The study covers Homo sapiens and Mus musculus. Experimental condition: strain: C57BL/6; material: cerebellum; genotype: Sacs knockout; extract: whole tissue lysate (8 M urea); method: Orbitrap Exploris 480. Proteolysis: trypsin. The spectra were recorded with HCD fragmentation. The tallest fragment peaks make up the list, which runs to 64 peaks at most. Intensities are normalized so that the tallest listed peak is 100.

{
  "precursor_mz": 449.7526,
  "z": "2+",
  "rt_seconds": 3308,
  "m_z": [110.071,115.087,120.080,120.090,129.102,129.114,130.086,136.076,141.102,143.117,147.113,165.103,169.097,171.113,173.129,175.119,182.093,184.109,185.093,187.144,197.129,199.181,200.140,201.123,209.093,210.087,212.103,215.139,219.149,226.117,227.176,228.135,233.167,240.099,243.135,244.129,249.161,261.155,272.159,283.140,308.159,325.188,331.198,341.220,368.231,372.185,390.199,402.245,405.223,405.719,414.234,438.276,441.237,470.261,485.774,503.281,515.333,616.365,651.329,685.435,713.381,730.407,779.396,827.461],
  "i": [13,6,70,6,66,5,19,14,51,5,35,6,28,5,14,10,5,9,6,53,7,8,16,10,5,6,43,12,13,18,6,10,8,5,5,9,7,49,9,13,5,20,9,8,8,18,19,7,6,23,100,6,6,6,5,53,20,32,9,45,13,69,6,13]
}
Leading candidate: APNILENK
Reliability: high, 99%
PTMs: none | Chemical formula: C39H67N11O13 | Precursor error: -1.5 ppm | Bond coverage: 7 of 7 | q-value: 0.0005 | Cleavage: one end was not made by the enzyme
Fragment assignments: 414.234 = y7^2, 730.407 = y6, 129.102 = y1-H2O, 503.281 = y4, 141.102 = a2, 261.155 = y2, 212.103 = PN internal, 147.113 = y1, 616.365 = y5, 169.097 = b2, 405.719 = y7-NH3^2, 325.188 = PNI internal, 130.086 = y1-NH3, 390.199 = y3, 372.185 = y3-H2O, 200.140 = NI-CO internal, 827.461 = y7, 713.381 = y6-NH3, 283.140 = b3, 215.139 = LE-CO internal, 228.135 = NI internal, 184.109 = PN-CO internal, 244.129 = y2-NH3, 199.181 = IL-CO internal, 341.220 = NIL internal, 227.176 = IL internal, 441.237 = prec-NH3^2, 470.261 = NILE internal, 243.135 = LE internal